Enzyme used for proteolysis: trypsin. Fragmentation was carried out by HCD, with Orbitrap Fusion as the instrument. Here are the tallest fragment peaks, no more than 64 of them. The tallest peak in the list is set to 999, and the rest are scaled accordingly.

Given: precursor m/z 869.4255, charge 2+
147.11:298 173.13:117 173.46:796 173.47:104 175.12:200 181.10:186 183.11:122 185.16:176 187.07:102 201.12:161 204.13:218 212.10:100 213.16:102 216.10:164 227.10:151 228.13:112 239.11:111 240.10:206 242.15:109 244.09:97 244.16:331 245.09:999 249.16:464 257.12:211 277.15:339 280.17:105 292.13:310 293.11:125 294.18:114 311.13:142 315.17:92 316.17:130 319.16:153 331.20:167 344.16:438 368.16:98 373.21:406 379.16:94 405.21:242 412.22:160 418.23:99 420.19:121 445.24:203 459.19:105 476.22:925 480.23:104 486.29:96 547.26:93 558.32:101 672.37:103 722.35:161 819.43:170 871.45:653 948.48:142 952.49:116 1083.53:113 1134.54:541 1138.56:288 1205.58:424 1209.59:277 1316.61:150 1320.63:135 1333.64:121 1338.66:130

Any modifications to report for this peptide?
No, none to report.

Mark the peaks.
147.11 [y1] | 244.16 [y2] | 331.20 [y3] | 445.24 [y4] | 558.32 [y5] | 672.37 [y6] | 819.43 [y7] | 948.48 [y8] | 1134.54 [y10] | 1205.58 [y11] | 1333.64 [y12] | 277.15 [b2] | 405.21 [b3] | 1316.61 [y12-17] | 722.35 [y13-18(2+)] | 249.16 [a2] | 257.12 [internal QAG] | 315.17 [internal LNS] | 412.22 [internal LNSP] | 420.19 [internal YQQ]

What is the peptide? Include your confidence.
IYQQAGEEFNLNSPK 99%

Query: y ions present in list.
y1, y2, y3, y4, y5, y6, y7, y8, y10, y11 and y12.

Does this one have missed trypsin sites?
No site was missed.

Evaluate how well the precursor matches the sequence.
The calculated m/z equals 869.4258; accordingly, the error equals -0.3 ppm.